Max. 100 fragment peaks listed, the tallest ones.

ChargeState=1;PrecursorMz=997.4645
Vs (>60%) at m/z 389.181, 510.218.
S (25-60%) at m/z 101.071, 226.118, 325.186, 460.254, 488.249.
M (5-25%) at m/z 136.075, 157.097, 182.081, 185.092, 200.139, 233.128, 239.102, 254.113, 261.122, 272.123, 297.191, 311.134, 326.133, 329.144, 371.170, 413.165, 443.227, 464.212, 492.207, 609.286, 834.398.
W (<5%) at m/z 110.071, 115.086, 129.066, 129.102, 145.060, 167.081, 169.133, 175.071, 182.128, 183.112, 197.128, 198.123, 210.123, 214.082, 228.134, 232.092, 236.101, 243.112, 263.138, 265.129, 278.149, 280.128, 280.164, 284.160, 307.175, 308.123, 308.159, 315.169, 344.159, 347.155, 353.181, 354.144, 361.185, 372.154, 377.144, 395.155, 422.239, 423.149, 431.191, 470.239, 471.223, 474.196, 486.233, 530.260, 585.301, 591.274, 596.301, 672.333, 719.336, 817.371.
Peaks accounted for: y1 +Y 182.081 | y2 +G 239.102 | y3 +S 326.133 | y4 +S 413.165 | y5 +P 510.218 | y6 +V 609.286 | y8 +PQ 834.398 | b2 +YP 261.122 | b3 +Q 389.181 | b4 +V 488.249 | b5 +P 585.301 | b6 +S 672.333 | y3-H2O 308.123 | y4-H2O 395.155 | y5-H2O 492.207 | y6-H2O 591.274 | y7-H2O 719.336 | y8-NH3 817.371 | b4-H2O 470.239 | b4-NH3 471.223 | a2 233.128 | a3 361.185 | a4 460.254 | SG internal 145.060 | PS-CO internal 157.097 | PS-H2O internal 167.081 | VP-CO internal 169.133 | SS internal 175.071 | PS internal 185.092 | VP internal 197.128 | PQ-CO internal 198.123 | QV-CO internal 200.139 | SSG-H2O internal 214.082 | PQ internal 226.118 | QV internal 228.134 | SSG internal 232.092 | PSS-H2O internal 254.113 | PSS internal 272.123 | VPS internal 284.160 | PQV internal 325.186 | PSSG internal 329.144 | PQVP internal 422.239 | PQVPSS internal 596.301 | imm Q 101.071 | imm Y 136.075
Peptide candidates:
* YPQVPSSGY [0.99]
Molecular formula: C46H64N10O15
Calculated mass: 996.4553 Da
Share of listed intensity explained: 86%
Bonds covered: 8 of 8
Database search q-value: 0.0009
Observed mass: 996.457 Da
Residues the ladder does not order: none

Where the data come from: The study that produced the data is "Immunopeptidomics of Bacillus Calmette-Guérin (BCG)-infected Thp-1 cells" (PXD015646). Experimental condition: organism: Homo sapiens infected with Mycobacterium bovis BCG; strain: THP-1; material: macrophage-like cells (PMA-differentiated); treatment: infection with BCG-GFP; extract: HLA class I-bound peptides (W6/32 immunoprecipitation); fraction: pooled even HPLC fractions. No protease digestion was performed before the peptides were measured. Data acquired on Orbitrap Fusion Lumos.